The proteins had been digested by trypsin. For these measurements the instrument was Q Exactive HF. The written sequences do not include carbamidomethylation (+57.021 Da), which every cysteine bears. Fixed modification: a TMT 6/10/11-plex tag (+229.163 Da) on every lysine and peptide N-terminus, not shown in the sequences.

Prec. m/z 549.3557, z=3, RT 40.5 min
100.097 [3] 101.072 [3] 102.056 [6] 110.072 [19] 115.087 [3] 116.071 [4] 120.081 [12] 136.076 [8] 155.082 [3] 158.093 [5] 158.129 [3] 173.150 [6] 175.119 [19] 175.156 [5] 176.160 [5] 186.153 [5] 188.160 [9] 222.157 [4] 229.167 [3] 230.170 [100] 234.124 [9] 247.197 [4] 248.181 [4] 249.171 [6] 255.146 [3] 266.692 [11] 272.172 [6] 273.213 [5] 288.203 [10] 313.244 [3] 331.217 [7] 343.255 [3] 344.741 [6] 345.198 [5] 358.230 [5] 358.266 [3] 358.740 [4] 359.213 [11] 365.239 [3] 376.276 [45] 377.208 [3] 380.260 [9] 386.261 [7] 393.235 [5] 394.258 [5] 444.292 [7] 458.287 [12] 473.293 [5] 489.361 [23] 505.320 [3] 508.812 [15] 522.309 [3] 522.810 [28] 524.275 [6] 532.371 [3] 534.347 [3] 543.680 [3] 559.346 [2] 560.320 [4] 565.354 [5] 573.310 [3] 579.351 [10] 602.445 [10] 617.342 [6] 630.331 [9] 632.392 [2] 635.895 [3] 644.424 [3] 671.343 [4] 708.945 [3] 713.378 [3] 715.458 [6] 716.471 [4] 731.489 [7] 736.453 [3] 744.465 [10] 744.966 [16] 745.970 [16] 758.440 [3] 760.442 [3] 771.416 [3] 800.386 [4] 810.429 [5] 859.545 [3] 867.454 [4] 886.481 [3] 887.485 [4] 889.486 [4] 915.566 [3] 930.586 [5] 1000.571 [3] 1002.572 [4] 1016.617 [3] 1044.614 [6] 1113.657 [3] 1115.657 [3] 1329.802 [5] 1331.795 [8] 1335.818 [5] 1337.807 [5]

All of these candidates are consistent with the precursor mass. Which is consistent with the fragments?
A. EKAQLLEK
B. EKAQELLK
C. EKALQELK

B - EKAQELLK.

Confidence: 0.99
Peaks accounted for: 101.072: Imm-Q; 102.056: Imm-E; 230.170: whole tag; 331.217: a_1; 358.266: y_1-H2O; 358.740: b_2++; 359.213: b_1; 376.276: y_1; 394.258: b_3++; 458.287: b_4++; 489.361: y_2; 522.810: b_5++; 543.680: prec-NH3+++; 579.351: b_6++; 602.445: y_3; 635.895: b_7++; 644.424: y_7++; 716.471: b_2; 731.489: y_4; 859.545: y_5; 915.566: b_4; 930.586: y_6; 1016.617: a_5; 1044.614: b_5